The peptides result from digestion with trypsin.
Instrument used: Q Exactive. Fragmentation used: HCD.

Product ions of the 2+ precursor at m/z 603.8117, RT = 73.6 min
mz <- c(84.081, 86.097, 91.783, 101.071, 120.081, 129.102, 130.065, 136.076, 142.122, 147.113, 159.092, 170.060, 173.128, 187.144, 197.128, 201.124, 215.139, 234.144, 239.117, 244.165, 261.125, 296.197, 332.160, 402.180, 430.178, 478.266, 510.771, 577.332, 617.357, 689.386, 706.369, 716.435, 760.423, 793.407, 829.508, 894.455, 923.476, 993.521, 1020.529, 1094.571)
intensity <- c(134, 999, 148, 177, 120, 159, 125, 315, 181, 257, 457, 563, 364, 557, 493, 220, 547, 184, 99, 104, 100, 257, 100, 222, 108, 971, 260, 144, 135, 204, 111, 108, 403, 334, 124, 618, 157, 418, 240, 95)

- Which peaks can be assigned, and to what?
  y1 = 147.11; y7 = 689.39; y8 = 760.42; y9 = 923.48; y10 = 1020.53; y10(2+) = 510.77; y1-H2O = 129.10; int PYA = 332.16; K-NH3 immonium = 84.08; L/I immonium = 86.10; Y immonium = 136.08; W immonium = 159.09

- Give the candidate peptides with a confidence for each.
  WPYAGTAEAIK - 0.99
Probably mixed in: ITVTSEVPFSK [z=2] - b2 = 215.14; y2 = 234.14; y4 = 478.27; y5 = 577.33; y7 = 793.41; y8 = 894.46; y9 = 993.52; y10 = 1094.57